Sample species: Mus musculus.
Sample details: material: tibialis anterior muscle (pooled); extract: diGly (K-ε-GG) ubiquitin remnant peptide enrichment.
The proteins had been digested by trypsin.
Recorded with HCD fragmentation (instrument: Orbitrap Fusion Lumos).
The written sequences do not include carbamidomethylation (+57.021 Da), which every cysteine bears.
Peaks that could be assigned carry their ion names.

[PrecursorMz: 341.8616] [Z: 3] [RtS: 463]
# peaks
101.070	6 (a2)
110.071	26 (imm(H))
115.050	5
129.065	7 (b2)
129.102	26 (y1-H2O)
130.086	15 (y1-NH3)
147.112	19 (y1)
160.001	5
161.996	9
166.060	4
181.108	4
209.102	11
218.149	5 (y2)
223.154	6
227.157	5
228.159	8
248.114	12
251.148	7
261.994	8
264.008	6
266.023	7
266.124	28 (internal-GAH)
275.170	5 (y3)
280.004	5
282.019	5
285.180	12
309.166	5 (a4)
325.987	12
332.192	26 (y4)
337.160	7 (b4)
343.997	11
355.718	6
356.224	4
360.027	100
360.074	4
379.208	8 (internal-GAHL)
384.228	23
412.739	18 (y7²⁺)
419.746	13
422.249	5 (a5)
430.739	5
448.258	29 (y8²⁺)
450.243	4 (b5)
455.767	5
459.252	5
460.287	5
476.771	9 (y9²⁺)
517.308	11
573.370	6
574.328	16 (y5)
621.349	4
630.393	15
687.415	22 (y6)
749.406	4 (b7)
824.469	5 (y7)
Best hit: AGAHLK[GG]GGAK
Match probability: 0.99
Mods: a diglycine remnant of ubiquitin on K6
Formula: C43H74N16O13
Theoretical neutral mass: 1022.5621 Da
Error: +0.8 ppm
Bonds covered: 9 of 9
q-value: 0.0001
Residues whose order the peaks leave open: none